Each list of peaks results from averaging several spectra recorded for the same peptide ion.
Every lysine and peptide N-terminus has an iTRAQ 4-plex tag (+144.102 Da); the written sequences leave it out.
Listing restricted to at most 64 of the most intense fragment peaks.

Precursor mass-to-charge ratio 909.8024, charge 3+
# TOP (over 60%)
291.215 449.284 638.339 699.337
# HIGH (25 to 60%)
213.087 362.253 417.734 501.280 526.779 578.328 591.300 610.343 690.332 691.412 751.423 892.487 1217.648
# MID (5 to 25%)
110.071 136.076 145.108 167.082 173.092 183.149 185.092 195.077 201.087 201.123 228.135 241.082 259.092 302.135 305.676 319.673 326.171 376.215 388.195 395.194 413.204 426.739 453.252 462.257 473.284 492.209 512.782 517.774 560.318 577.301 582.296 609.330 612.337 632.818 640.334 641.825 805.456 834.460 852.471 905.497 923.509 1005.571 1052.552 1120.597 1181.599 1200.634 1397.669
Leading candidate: ENLHLTAEETDIPDLSNLESAK (0.99)
Molecular formula: C111[13C]6H191N29[15N]2O43
Theoretical neutral mass: 2726.3854 Da
Cleavages seen: 20 of 21
Order taken from the database: E1-N2
Annotated peaks: {"291.215": "y1", "362.253": "y2", "449.284": "y3", "578.328": "y4", "691.412": "y5", "805.456": "y6", "892.487": "y7", "1005.571": "y8", "1120.597": "y9", "1217.648": "y10", "609.330": "y10^2", "388.195": "b2", "501.280": "b3", "638.339": "b4", "319.673": "b4^2", "751.423": "b5", "376.215": "b5^2", "852.471": "b6", "426.739": "b6^2", "923.509": "b7", "462.257": "b7^2", "1052.552": "b8", "526.779": "b8^2", "1181.599": "b9", "591.300": "b9^2", "641.825": "b10^2", "1397.669": "b11", "699.337": "b11^2", "560.318": "y4-H2O", "1200.634": "y10-NH3", "834.460": "b6-H2O", "417.734": "b6-H2O^2", "905.497": "b7-H2O", "453.252": "b7-H2O^2", "517.774": "b8-H2O^2", "582.296": "b9-H2O^2", "632.818": "b10-H2O^2", "690.332": "b11-H2O^2", "473.284": "a3", "610.343": "a4", "173.092": "int TA", "185.092": "int PD-CO", "201.087": "int AE", "201.123": "int LS", "213.087": "int PD", "228.135": "int NL", "241.082": "int EE-H2O", "259.092": "int EE", "302.135": "int TAE", "326.171": "int DIP", "413.204": "int PDLS", "640.334": "int PDLSNL", "110.071": "H immonium", "145.108": "whole tag"}

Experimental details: The sample is from Plasmodium falciparum. Fragmentation: HCD.